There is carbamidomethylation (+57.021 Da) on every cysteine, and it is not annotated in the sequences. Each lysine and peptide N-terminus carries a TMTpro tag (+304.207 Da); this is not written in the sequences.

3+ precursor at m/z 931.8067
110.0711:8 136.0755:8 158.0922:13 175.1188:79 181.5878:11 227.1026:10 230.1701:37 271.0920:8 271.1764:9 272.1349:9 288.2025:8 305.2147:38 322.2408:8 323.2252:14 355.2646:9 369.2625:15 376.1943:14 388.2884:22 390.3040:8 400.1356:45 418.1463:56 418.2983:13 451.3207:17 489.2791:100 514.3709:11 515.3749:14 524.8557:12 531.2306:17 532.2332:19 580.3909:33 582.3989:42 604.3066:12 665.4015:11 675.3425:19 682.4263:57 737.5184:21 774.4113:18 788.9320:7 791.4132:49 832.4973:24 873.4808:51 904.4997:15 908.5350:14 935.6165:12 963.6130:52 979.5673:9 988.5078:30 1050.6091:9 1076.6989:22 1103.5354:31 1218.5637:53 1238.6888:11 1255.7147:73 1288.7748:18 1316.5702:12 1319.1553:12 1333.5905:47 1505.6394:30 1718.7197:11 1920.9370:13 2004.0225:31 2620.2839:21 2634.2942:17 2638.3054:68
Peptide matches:
- KPELPDGDN(deam)DDDVVADISNR 99%
Molecular formula: C105[13C]14H191N27[15N]4O45; Explained intensity: 45%; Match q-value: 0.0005; Order taken from the database: P2-E3, P5-D6, G7-D8, S18-N19
Marked peaks:
489.2791 → y4
175.1188 → y1
1218.5637 → y11
963.6130 → b3
873.4808 → y8
1333.5905 → y12
305.2147 → whole tag
1103.5354 → y10
1505.6394 → y14
988.5078 → y9
1076.6989 → b4
737.5184 → b1
675.3425 → y6
774.4113 → y7
1288.7748 → b6
369.2625 → b1++
376.1943 → y3
1920.9370 → b12
158.0922 → y1-NH3
935.6165 → a3
604.3066 → y5
1316.5702 → y12-NH3
227.1026 → int(PE)
272.1349 → y2-NH3

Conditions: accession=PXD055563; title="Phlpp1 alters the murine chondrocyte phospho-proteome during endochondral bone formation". Organism(s): Mus musculus. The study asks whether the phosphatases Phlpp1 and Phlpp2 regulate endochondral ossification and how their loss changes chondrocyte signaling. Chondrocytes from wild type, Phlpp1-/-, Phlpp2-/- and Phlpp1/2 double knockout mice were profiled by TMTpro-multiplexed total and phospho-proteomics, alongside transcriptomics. Conditions of this sample: material: chondrocytes; extract: total protein (unenriched); fraction: 05. Proteins were proteolysed with trypsin. The instrument used was Orbitrap Fusion Lumos.